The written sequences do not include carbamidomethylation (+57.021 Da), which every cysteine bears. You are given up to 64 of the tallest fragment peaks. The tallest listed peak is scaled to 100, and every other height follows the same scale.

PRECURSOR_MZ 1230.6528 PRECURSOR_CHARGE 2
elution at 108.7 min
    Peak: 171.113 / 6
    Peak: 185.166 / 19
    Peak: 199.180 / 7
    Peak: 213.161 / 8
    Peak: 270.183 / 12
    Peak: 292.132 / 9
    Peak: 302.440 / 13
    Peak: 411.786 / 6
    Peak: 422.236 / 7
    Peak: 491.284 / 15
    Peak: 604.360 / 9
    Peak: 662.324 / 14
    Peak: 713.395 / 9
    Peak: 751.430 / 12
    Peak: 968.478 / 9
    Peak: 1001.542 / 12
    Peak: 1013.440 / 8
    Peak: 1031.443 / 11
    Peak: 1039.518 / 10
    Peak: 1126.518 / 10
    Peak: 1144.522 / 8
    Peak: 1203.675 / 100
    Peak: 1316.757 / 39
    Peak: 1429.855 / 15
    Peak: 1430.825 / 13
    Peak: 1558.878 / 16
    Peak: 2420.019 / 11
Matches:
1. GIETGSEDLEILPNGLAFISSGLK 90%
Modifications: none
Elemental formula: C109H178N26O38
Calculated mass: 2459.2795 Da
Intensity explained: 61%
Cleavages seen: 8 of 23
Source protein: Serum paraoxonase/arylesterase 1 (PON1, P27169)
Protein positions: 47-70
Species: Homo sapiens
Precursor neutral mass: 2459.291 Da
Annotated peaks:
    Peak: 171.113 / 6 "b2"
    Peak: 185.166 / 19 "unknown"
    Peak: 199.180 / 7 "unknown"
    Peak: 213.161 / 8 "unknown"
    Peak: 270.183 / 12 "unknown"
    Peak: 292.132 / 9 "unknown"
    Peak: 302.440 / 13 "unknown"
    Peak: 411.786 / 6 "unknown"
    Peak: 422.236 / 7 "unknown"
    Peak: 491.284 / 15 "y5"
    Peak: 604.360 / 9 "y6"
    Peak: 662.324 / 14 "unknown"
    Peak: 713.395 / 9 "unknown"
    Peak: 751.430 / 12 "y7"
    Peak: 968.478 / 9 "unknown"
    Peak: 1001.542 / 12 "unknown"
    Peak: 1013.440 / 8 "b10-18"
    Peak: 1031.443 / 11 "b10"
    Peak: 1039.518 / 10 "unknown"
    Peak: 1126.518 / 10 "b11-18"
    Peak: 1144.522 / 8 "b11"
    Peak: 1203.675 / 100 "y12"
    Peak: 1316.757 / 39 "y13"
    Peak: 1429.855 / 15 "y14"
    Peak: 1430.825 / 13 "unknown"
    Peak: 1558.878 / 16 "y15"
    Peak: 2420.019 / 11 "unknown"

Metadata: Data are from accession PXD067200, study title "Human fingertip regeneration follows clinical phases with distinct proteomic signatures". The analysed material came from Homo sapiens. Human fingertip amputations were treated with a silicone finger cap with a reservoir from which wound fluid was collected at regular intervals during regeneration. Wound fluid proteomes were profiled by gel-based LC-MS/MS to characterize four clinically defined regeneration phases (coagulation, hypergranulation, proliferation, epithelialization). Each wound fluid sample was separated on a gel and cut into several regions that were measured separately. Recorded for this sample: material: wound fluid; clinical group: fingertip amputation wound; treatment: silicone finger cap. Protease: trypsin. The spectra were recorded on Q Exactive HF.